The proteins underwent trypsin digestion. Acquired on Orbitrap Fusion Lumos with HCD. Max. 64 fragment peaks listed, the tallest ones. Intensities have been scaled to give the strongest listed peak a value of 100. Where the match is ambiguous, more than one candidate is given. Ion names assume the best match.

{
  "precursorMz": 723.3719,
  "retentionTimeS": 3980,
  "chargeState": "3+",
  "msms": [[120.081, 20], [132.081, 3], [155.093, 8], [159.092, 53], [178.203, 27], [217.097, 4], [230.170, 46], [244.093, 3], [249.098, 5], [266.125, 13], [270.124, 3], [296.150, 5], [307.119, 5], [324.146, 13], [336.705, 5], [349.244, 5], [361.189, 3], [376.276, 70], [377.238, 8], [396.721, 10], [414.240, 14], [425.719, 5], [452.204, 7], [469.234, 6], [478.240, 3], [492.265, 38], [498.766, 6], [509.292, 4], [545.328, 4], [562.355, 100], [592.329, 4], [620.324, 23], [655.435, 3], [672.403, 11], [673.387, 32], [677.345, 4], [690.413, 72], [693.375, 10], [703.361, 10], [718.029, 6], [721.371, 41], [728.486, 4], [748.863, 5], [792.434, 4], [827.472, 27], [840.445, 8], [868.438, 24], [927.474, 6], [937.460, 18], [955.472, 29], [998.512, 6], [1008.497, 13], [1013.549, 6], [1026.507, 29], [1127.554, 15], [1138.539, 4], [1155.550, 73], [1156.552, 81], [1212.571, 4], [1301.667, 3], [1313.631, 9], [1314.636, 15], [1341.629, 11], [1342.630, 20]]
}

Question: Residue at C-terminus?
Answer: Residue: lysine (K).

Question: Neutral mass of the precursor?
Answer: 2167.094 Da, obtained as 3 × (m/z − 1.00728).

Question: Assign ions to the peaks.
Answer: 376.28 [y1 +K(+229.16)] | 562.36 [y2 +W] | 690.41 [y3 +Q] | 827.47 [y4 +H] | 414.24 [y4^2] | 1013.55 [y5 +W] | 377.24 [b1 +(+229.16)-F] | 492.27 [b2 +D] | 620.32 [b3 +Q] | 721.37 [b4 +T] | 868.44 [b5 +F] | 955.47 [b6 +S] | 1026.51 [b7 +A] | 1155.55 [b8 +E] | 1341.63 [b9 +W] | 545.33 [y2-NH3] | 672.40 [y3-H2O] | 673.39 [y3-NH3] | 498.77 [y5-NH3^2] | 703.36 [b4-H2O] | 937.46 [b6-H2O] | 1008.50 [b7-H2O] | 349.24 [a1] | 592.33 [a3] | 693.38 [a4] | 840.45 [a5] | 927.47 [a6] | 998.51 [a7] | 1127.55 [a8] | 1313.63 [a9] | 244.09 [int DQ] | 266.13 [int HQ] | 296.15 [int WH-CO] | 324.15 [int WH] | 452.20 [int WHQ] | 120.08 [imm. F] | 159.09 [imm. W] | 230.17 [cleaved tag] | 1156.55 [b8 13C] | 1314.64 [a9 13C]

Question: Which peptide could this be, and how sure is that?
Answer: (+229.16)-FDQTFSAEWHQWK(+229.16) - 0.99